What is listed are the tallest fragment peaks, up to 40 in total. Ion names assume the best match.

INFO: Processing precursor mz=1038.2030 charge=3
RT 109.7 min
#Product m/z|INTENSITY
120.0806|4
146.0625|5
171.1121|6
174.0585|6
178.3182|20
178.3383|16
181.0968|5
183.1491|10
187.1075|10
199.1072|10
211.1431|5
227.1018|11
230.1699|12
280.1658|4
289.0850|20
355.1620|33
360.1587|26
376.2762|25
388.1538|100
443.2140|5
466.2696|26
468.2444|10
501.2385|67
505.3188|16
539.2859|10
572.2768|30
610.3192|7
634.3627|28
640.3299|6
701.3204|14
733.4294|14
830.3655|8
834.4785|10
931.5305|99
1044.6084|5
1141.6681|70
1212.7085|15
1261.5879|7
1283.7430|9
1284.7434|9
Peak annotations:
ion	m/z
Imm-F	120.0806
a1	146.0625
int(TP-CO)	171.1121
b1	174.0585
int(TP-H2O)	181.0968
int(PI-CO)	183.1491
int(TP)	199.1072
int(PI)	211.1431
int(PE)	227.1018
tag ion	230.1699
b2	289.0850
int(PEQ)	355.1620
a3	360.1587
y1	376.2762
b3	388.1538
int(LAEE)	443.2140
y6++	466.2696
int(PEQL)	468.2444
b4	501.2385
y2	505.3188
int(PEQLA)	539.2859
b5	572.2768
int(PEQLAA)	610.3192
y3	634.3627
b6	701.3204
y4	733.4294
b7	830.3655
y5	834.4785
y6	931.5305
y7	1044.6084
y8	1141.6681
y9	1212.7085
b11	1261.5879
y10	1283.7430
y10 iso1	1284.7434
Best hit: (+42.01)-MDVLAEEFGNLTPEQLAAPIPTVEEK(+229.16)
Confidence: 99%
Competing matches: none
PTMs: acetylation on the N-terminus and a TMT 6/10/11-plex tag on K26
Monoisotopic mass: 3111.5889 Da
Mass error: -0.5 ppm
Cleavages seen: 18 of 25
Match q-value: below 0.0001
Species: Homo sapiens
Order taken from the database: F8-L11, T12-L16

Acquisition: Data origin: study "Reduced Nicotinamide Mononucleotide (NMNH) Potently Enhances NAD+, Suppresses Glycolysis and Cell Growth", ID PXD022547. The specimen is from Homo sapiens. Peptides were produced with trypsin as the protease. Fragmentation by HCD; spectra measured on Orbitrap Fusion Lumos.